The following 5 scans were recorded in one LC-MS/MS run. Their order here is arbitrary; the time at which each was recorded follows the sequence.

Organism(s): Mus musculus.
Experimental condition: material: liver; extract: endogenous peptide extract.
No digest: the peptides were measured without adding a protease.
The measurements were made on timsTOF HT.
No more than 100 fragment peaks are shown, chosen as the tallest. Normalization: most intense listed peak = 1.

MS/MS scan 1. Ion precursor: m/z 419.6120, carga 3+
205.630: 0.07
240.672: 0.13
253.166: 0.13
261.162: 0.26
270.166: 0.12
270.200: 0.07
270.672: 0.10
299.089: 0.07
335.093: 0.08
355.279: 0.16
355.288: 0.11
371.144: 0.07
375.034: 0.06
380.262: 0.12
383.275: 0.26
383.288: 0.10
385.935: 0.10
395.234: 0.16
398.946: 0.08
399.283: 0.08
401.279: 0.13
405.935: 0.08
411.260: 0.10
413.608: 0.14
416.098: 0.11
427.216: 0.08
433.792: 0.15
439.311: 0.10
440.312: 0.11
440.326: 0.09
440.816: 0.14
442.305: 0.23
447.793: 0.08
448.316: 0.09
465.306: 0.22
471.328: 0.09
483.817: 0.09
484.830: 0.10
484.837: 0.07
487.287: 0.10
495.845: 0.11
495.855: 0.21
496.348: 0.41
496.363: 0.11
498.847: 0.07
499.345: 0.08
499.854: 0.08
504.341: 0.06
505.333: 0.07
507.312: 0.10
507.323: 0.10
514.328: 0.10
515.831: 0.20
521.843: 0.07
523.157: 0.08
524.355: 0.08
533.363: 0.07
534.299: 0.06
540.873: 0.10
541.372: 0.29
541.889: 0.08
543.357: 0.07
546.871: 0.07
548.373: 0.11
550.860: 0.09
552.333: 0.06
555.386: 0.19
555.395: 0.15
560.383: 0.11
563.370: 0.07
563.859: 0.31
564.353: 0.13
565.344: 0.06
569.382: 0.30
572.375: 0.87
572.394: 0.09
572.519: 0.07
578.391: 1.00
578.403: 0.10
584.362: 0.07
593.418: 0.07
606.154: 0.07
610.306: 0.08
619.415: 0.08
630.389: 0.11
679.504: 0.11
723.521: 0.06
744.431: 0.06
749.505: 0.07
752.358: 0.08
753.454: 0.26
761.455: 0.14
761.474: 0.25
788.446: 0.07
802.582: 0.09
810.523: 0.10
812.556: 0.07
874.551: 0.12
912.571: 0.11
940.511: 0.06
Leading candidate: IIRIPLRKFT
Match probability: 99%
Fragment annotation:
m/z 355.279: a3
m/z 383.275: b3
m/z 395.234: y3
m/z 413.608: precursor-H2O+++
m/z 495.855: b8++
m/z 496.363: b4
m/z 507.312: y8-NH3++
m/z 515.831: y8++
m/z 534.299: y4-NH3
m/z 560.383: b9-H2O++
m/z 563.370: y9-H2O++
m/z 563.859: y9-NH3++
m/z 569.382: b9++
m/z 572.375: y9++
m/z 593.418: b5
m/z 744.431: y6-NH3
m/z 761.474: y6
m/z 874.551: y7
RT (min): 26.0

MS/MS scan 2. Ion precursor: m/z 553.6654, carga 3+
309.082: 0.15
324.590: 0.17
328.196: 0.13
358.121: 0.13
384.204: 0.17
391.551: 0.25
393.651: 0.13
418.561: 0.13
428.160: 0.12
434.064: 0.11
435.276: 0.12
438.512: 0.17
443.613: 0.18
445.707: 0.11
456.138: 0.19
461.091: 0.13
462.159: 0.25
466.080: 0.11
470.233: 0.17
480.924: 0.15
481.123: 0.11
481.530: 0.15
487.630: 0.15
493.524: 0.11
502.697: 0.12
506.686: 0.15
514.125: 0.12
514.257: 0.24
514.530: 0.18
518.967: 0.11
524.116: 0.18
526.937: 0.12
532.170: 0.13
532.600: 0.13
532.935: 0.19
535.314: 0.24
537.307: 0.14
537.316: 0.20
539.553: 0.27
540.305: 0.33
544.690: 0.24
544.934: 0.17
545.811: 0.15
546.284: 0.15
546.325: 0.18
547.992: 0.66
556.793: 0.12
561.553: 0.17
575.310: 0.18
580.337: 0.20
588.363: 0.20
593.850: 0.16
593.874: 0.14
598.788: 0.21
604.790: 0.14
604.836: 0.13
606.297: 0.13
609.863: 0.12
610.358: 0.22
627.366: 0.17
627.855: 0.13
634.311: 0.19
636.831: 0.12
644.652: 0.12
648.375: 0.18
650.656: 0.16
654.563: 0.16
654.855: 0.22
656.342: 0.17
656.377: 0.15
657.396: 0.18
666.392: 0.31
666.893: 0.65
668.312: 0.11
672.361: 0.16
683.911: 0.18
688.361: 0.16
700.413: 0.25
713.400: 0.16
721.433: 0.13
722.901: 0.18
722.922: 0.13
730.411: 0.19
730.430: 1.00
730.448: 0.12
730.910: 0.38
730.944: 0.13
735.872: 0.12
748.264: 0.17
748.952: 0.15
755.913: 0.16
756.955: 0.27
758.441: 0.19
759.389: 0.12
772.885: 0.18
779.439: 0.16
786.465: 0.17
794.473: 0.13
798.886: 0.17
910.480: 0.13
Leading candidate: AKQIQEARKAFKIQ
Match probability: 99%
Fragment annotation:
m/z 328.196: b3
m/z 535.314: y4
m/z 537.307: y9-NH3++
m/z 545.811: y9++
m/z 547.992: precursor-NH3+++
m/z 609.863: y10++
m/z 627.366: b11-H2O++
m/z 627.855: b11-NH3++
m/z 657.396: y11-H2O++
m/z 666.392: y11++
m/z 700.413: b12++
m/z 730.430: y12++
m/z 756.955: b13++
m/z 794.473: y13++
RT (min): 11.5

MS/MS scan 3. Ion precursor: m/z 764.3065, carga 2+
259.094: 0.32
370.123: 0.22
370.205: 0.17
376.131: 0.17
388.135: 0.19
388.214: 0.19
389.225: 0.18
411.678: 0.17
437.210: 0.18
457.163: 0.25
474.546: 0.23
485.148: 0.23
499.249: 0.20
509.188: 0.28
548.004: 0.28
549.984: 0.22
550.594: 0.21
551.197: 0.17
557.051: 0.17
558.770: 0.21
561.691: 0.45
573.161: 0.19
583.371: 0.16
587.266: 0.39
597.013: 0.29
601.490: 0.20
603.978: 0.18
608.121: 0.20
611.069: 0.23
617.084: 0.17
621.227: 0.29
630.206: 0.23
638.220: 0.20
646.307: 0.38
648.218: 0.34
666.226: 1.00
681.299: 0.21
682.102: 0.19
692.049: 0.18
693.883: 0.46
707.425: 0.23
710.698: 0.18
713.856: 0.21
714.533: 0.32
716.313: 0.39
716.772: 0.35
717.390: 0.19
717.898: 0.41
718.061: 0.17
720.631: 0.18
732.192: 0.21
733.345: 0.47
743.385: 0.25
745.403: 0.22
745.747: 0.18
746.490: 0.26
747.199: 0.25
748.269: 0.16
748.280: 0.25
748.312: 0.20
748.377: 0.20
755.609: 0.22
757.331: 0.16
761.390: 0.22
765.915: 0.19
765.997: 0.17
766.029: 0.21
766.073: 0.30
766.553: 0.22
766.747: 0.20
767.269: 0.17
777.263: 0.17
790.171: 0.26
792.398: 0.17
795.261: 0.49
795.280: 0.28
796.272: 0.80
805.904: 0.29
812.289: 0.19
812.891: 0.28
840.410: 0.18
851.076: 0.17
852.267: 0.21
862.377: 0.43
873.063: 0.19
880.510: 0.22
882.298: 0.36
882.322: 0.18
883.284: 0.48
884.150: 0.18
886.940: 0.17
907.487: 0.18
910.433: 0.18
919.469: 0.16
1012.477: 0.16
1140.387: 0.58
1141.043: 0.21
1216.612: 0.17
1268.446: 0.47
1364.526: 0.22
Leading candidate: EEEDYESEEQLQ
Match probability: 99%
Fragment annotation:
m/z 259.094: b2
m/z 370.123: b3-H2O
m/z 388.135: b3
m/z 388.214: y3
m/z 485.148: b4-H2O
m/z 499.249: y4-H2O
m/z 509.188: int YESE
m/z 646.307: y5
m/z 648.218: b5-H2O
m/z 666.226: b5
m/z 716.313: y6-NH3
m/z 733.345: y6
m/z 767.269: a6
m/z 777.263: b6-H2O
m/z 795.261: b6
m/z 862.377: y7
m/z 882.298: b7
m/z 1140.387: b9
m/z 1268.446: b10
m/z 1364.526: b11-NH3
RT (min): 13.9

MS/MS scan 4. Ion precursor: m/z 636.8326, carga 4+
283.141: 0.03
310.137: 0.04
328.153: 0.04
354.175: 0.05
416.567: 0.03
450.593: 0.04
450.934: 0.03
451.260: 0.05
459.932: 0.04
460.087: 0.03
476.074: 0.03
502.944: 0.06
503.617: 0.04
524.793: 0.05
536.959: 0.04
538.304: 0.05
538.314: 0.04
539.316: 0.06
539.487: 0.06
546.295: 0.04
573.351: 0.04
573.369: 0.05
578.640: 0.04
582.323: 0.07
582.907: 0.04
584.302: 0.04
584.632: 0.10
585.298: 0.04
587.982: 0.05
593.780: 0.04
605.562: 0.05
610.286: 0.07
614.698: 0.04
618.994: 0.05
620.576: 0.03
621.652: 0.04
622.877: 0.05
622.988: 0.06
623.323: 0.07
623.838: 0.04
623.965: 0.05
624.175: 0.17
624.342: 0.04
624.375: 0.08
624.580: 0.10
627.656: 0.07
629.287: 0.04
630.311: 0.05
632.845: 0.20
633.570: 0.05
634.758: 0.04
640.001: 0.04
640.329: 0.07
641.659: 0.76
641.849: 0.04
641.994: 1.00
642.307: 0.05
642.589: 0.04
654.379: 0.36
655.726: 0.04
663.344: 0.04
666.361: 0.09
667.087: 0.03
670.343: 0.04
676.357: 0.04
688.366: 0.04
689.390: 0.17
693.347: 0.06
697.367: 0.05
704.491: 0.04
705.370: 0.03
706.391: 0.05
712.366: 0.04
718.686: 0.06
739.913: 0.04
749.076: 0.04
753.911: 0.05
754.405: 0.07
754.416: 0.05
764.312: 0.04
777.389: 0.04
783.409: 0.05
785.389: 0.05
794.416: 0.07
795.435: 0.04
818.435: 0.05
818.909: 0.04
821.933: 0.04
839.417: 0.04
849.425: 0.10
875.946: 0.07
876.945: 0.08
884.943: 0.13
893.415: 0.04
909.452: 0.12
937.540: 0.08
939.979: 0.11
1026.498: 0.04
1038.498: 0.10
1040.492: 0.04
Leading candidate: SHLARMKIPETLEEDQQFMLK
Match probability: 99%
Fragment annotation:
m/z 328.153: int PET
m/z 459.932: b12+++
m/z 502.944: b13+++
m/z 538.304: y4
m/z 582.323: b10++
m/z 584.302: b15+++
m/z 623.838: b11-H2O++
m/z 624.342: b11-NH3++
m/z 632.845: b11++
m/z 666.361: y5
m/z 689.390: b12++
m/z 718.686: b18+++
m/z 753.911: b13++
m/z 754.416: b13++ isotope
m/z 777.389: y6-NH3
m/z 794.416: y6
m/z 818.435: b14++
m/z 875.946: b15++
m/z 909.452: y7
m/z 937.540: b8
m/z 939.979: b16++
m/z 1038.498: y8
RT (min): 31.3

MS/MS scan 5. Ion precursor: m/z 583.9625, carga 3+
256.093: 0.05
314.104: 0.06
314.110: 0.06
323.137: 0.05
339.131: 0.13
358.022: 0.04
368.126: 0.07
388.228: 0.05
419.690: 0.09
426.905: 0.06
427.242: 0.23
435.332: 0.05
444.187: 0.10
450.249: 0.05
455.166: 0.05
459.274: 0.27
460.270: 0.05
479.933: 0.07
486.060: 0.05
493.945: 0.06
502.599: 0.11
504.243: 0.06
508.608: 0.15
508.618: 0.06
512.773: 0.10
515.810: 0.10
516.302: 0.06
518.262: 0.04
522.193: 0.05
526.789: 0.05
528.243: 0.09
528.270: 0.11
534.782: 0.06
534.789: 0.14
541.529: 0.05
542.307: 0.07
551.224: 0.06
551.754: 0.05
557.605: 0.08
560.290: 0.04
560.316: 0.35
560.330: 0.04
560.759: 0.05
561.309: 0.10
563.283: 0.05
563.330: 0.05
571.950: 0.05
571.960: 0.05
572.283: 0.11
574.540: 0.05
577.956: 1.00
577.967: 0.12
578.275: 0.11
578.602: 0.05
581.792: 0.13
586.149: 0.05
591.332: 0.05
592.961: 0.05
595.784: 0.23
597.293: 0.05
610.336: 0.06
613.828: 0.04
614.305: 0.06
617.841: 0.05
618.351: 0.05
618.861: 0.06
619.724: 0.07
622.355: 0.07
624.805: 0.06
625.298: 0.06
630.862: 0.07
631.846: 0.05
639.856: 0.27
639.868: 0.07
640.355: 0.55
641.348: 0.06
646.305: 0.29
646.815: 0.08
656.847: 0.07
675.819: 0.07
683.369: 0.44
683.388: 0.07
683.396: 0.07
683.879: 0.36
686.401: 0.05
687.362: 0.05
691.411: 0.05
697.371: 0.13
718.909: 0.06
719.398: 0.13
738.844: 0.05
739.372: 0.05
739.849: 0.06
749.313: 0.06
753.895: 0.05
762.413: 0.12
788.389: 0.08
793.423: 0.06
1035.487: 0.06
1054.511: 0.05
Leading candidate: (-17.03)-QDSASPIRNTHTGQVR
Match probability: 99%
Fragment annotation:
m/z 314.104: b3
m/z 459.274: y4
m/z 508.608: y14+++
m/z 534.789: y9++
m/z 542.307: y5-H2O
m/z 560.316: y5
m/z 577.956: precursor-H2O+++
m/z 578.275: precursor-NH3+++
m/z 591.332: y10++
m/z 595.784: b11++
m/z 630.862: y11-H2O++
m/z 639.856: y11++
m/z 646.305: b12++
m/z 683.369: y12++
m/z 697.371: y6
m/z 719.398: int PIRNTH
m/z 738.844: b14++
m/z 753.895: y14-NH3++
m/z 762.413: y14++
m/z 788.389: b15++
m/z 1035.487: b10-H2O
RT (min): 9.8